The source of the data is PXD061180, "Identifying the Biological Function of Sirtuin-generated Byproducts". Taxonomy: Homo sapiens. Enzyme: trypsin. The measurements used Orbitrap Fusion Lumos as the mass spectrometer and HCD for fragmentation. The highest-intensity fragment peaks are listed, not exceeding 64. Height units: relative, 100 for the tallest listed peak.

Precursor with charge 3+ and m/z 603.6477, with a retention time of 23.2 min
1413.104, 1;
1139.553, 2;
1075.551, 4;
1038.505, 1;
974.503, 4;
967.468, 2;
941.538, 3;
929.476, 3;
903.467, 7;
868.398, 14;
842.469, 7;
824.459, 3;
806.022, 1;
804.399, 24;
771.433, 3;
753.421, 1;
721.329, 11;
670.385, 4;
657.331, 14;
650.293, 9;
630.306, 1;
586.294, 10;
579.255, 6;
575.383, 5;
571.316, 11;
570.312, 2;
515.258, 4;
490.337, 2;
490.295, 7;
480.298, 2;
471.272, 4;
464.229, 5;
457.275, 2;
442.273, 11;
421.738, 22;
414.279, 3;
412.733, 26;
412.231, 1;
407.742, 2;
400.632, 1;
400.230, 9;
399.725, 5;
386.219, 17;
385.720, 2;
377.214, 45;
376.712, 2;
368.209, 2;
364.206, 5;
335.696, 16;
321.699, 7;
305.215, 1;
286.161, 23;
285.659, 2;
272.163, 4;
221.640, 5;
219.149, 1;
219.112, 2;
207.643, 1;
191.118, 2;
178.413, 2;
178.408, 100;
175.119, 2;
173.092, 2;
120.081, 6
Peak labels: y1 +R = 175.119 | y4 +AM[+15.9949]A = 464.229 | y5 +D = 579.255 | y6 +A = 650.293 | y7 +A = 721.329 | y8 +F = 868.398 | y9 +V = 967.468 | y10 +A = 1038.505 | y11 +T = 1139.553 | b1 +[+304.2071]-H = 442.273 | b1^2 = 221.640 | b2 +E = 571.316 | b2^2 = 286.161 | b3 +V = 670.385 | b3^2 = 335.696 | b4 +T = 771.433 | b4^2 = 386.219 | b5 +A = 842.469 | b5^2 = 421.738 | b6 +V = 941.538 | b6^2 = 471.272 | y4-CH4SO = 400.230 | y5-CH4SO = 515.258 | y6-CH4SO = 586.294 | y7-CH4SO = 657.331 | y8-CH4SO = 804.399 | y9-CH4SO = 903.467 | y10-CH4SO = 974.503 | y11-CH4SO = 1075.551 | b4-H2O = 753.421 | b4-H2O^2 = 377.214 | b5-H2O = 824.459 | b5-H2O^2 = 412.733 | a1 = 414.279 | int(TA) = 173.092 | int(FA-CO) = 191.118 | int(FA) = 219.112 | imm F = 120.081 | tag ion = 305.215
Shortlist:
* [+304.2071]-HEVTAVFAADAM[+15.9949]AR	0.99
Mods: a TMTpro tag on the N-terminus and oxidation on M12; Formula: C72[13C]7H126N20[15N]2O24S; Precursor error: +0.1 ppm; Intensity explained: 68%; Cleavages seen: 11 of 13; Protein match: 2-hydroxyacyl-CoA lyase 2 (ILVBL, A1L0T0); Protein's organism: Homo sapiens; Observed mass: 1807.921 Da; Order taken from the database: A11-A13